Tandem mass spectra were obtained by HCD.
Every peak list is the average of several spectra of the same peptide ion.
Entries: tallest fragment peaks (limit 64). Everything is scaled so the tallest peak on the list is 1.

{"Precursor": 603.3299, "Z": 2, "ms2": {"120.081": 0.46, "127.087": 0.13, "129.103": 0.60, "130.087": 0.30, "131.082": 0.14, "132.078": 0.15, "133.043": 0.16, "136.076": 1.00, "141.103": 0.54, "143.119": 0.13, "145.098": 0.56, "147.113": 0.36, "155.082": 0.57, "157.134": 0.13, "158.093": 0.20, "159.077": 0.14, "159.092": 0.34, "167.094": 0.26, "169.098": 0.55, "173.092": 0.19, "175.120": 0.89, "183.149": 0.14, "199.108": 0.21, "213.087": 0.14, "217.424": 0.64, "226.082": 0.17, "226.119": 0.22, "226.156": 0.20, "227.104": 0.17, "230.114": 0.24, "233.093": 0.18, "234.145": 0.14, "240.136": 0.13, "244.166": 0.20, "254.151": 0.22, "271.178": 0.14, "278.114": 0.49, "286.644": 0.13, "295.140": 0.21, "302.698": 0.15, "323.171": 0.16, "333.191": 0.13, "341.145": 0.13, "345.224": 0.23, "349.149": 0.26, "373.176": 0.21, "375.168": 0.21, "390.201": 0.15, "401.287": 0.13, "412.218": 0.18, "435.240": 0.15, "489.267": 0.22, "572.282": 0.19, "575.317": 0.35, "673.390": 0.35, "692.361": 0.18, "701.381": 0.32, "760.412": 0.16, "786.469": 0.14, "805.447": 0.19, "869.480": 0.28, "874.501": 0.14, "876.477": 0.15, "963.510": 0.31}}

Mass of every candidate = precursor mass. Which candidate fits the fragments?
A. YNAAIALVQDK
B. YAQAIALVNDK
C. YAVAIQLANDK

YNAAIALVQDK, option A. The b and y ions that match come to 7 for A, 1 for B and 1 for C.

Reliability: 0.99
Fragment matches: y1-H2O+ = 129.103 | y1-NH3+ = 130.087 | immonium Y = 136.076 | y1+ = 147.113 | b2+ = 278.114 | b3+ = 349.149 | y3-NH3+ = 373.176 | y3+ = 390.201 | y4+ = 489.267 | y6+ = 673.390 | y7+ = 786.469